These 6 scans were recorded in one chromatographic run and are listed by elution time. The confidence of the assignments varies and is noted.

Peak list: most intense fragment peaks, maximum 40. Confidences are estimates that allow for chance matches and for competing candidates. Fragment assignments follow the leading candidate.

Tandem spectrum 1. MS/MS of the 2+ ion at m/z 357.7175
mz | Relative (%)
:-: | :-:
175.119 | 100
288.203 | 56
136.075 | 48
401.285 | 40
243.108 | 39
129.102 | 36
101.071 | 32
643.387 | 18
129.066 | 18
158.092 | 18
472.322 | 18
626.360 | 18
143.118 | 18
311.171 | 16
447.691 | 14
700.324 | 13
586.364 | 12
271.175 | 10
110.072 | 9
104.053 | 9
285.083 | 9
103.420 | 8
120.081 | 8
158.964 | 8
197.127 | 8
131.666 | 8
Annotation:
y1 +R 175.12
y2 +L 288.20
y3 +I 401.29
y4 +A 472.32
y5 +N 586.36
y6 +G 643.39
b2 +AG 129.07
b3 +N 243.11
y1-NH3 158.09
y2-NH3 271.18
y6-NH3 626.36
a2 101.07
Rank 1: AGNAILR - secure, 99%
Termini: one end was not made by the enzyme; Residues the ladder does not order: none

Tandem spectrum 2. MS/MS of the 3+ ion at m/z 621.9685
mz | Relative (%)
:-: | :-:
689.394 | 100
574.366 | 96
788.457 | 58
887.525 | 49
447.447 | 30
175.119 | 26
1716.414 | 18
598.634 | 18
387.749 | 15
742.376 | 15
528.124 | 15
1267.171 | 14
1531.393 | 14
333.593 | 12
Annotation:
y1 +R 175.12
y5 574.37
y6 +N[+0.9840] 689.39
y7 +V 788.46
y8 +V 887.53
Rank 1: QSSGENC[+57.0215]DVVVN[+0.9840]TLGKR - probable, 90%
Residues the ladder does not order: Q1-V9, T13-K16

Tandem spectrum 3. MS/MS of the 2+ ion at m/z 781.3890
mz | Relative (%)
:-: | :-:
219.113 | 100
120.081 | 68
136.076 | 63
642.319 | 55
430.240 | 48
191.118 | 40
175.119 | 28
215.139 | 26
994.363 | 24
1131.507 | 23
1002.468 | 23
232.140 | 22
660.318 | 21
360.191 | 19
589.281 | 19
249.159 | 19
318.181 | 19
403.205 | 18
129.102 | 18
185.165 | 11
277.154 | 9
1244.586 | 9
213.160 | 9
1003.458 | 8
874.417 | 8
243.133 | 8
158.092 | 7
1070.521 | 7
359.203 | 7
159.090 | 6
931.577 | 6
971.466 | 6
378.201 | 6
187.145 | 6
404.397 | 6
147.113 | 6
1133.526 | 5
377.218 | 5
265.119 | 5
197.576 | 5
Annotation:
y1 +R 175.12
y2 +G 232.14
y4 +GN 403.21
y5 +W 589.28
y6 +A 660.32
y8 +N[+0.9840]V 874.42
y9 +E 1003.46
y10 +Q 1131.51
y11 +L 1244.59
b2 +FA 219.11
b3 +V 318.18
y1-NH3 158.09
a2 191.12
internal VL-CO 185.17
internal VL 213.16
Imm-F 120.08
Imm-W 159.09
Rank 1: FAVLQEN[+0.9840]VAWGNGR - probable, 95%
Residues the ladder does not order: F1-A2, N7-V8, G11-N12

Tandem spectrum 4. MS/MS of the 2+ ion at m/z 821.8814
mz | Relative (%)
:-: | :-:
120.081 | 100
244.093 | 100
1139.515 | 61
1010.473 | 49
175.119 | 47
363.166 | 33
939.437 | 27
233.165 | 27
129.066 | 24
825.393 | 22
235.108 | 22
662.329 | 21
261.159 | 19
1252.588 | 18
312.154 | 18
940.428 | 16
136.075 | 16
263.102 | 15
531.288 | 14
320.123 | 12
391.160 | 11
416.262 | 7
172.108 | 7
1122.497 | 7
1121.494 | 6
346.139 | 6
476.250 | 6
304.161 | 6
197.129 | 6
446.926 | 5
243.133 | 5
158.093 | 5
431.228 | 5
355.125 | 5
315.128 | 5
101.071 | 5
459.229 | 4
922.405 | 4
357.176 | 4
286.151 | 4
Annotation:
y1 +R 175.12
y3 +LQ 416.26
y4 +N[+0.9840] 531.29
y5 +M 662.33
y6 +Y 825.39
y7 +N 939.44
y8 +A 1010.47
y9 +E 1139.52
y10 +L 1252.59
b2 +AG 129.07
b3 +D 244.09
b4 +F 391.16
y1-NH3 158.09
y2-NH3 286.15
y7-NH3 922.41
y9-H2O 1121.49
y9-NH3 1122.50
a2 101.07
a4 363.17
internal FL-CO 233.17
internal DF-CO 235.11
internal LE 243.13
internal FL 261.16
internal DF 263.10
internal EAN 315.13
internal GDF 320.12
internal N[+0.9840]LQ 357.18
Imm-F 120.08
Imm-Y 136.08
Rank 1: AGDFLEANYMN[+0.9840]LQR - favoured, 75% / AGDFLEANYMNLQ[+0.9840]R - outside chance, 25%

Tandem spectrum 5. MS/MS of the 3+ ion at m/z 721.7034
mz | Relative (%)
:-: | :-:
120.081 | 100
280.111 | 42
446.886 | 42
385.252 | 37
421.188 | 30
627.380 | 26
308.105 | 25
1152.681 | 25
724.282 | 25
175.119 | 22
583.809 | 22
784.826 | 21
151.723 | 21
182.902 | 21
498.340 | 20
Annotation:
y1 +R 175.12
y3 +PL 385.25
y4 +L 498.34
y5 +E 627.38
b2 +C[+57.0215]F 308.11
b3 +L 421.19
a2 280.11
Imm-F 120.08
Rank 1: C[+57.0215]FLAGN[+0.9840]NFSPTVNLELPLR - outside chance, 35% / C[+57.0215]FLAGNN[+0.9840]FSPTVNLELPLR - outside chance, 35% / C[+57.0215]FLAGNNFSPTVN[+0.9840]LELPLR - outside chance, 20% / none of these - outside chance, 10%

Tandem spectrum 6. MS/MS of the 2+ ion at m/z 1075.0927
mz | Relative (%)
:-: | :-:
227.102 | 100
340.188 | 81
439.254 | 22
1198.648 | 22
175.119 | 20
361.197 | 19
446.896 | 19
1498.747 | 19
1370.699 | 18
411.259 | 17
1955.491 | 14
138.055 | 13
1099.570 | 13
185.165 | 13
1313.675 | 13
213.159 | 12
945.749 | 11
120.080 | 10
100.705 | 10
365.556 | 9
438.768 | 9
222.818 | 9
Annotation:
y1 +R 175.12
y9 1099.57
y10 +V 1198.65
y11 +N[+0.9840] 1313.68
y12 +G 1370.70
y13 +Q 1498.75
b2 +VL 213.16
b4 +PE 439.25
a2 185.17
a4 411.26
Rank 1: VLPELVQGN[+0.9840]VC[+57.0215]PLVNEVLR - probable, 90%
Residues the ladder does not order: V1-L2, P3-E4, L5-V6, C11-L18

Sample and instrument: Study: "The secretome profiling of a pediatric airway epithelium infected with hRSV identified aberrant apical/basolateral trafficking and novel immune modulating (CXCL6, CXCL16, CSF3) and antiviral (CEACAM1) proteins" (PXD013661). Origin (species): Homo sapiens. Sample details: material: well-differentiated pediatric bronchial epithelial cell culture secretome; time: 96 hours post-infection. Digest: trypsin. The measurements used Q Exactive as the mass spectrometer and HCD for fragmentation.